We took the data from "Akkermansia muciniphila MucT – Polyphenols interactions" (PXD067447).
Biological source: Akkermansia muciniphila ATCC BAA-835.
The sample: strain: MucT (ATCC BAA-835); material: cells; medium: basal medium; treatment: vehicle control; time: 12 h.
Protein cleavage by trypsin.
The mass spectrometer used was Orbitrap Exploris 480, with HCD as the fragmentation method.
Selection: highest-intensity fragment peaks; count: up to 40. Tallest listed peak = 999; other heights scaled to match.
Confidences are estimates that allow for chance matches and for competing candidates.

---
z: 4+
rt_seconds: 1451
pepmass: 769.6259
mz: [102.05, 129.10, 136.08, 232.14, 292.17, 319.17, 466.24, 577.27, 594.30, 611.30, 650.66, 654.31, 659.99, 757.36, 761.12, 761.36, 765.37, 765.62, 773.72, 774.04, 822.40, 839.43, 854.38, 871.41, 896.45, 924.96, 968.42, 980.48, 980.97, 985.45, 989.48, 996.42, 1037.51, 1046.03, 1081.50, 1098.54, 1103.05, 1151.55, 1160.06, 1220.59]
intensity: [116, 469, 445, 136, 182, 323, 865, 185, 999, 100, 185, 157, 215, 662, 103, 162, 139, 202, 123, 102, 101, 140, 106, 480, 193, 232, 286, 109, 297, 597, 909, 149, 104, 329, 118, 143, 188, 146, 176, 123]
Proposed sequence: YKESQKDNGGIKESLNGELNNYQFSGR 98%
PTMs: none | Elemental formula: C131H203N39O47 | Precursor mass error: +1.7 ppm | Share of listed intensity explained: 86% | Backbone bonds with an ion: 13 of 26 | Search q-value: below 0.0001 | Protein's organism: Akkermansia muciniphila | Measured neutral mass: 3074.474 Da
Peaks accounted for:
| m/z | ion |
|---|---|
| 102.05 | imm. E |
| 136.08 | imm. Y |
| 232.14 | y2 |
| 292.17 | b2 |
| 319.17 | y3 |
| 466.24 | y4 |
| 577.27 | y5-17 |
| 594.30 | y5 |
| 659.99 | b18^3 |
| 757.36 | y6 |
| 765.37 | p-17^4 |
| 765.62 | p-17^4 M+1 |
| 773.72 | b21^3 |
| 839.43 | b15^2 |
| 854.38 | y7-17 |
| 871.41 | y7 |
| 896.45 | b16^2 |
| 924.96 | b17^2 |
| 968.42 | y8-17 |
| 980.48 | b18-18^2 |
| 980.97 | b18-17^2 |
| 985.45 | y8 |
| 989.48 | b18^2 |
| 1037.51 | b19-17^2 |
| 1046.03 | b19^2 |
| 1081.50 | y9-17 |
| 1098.54 | y9 |
| 1103.05 | b20^2 |
| 1151.55 | b21-17^2 |
| 1160.06 | b21^2 |
| 1220.59 | b11 |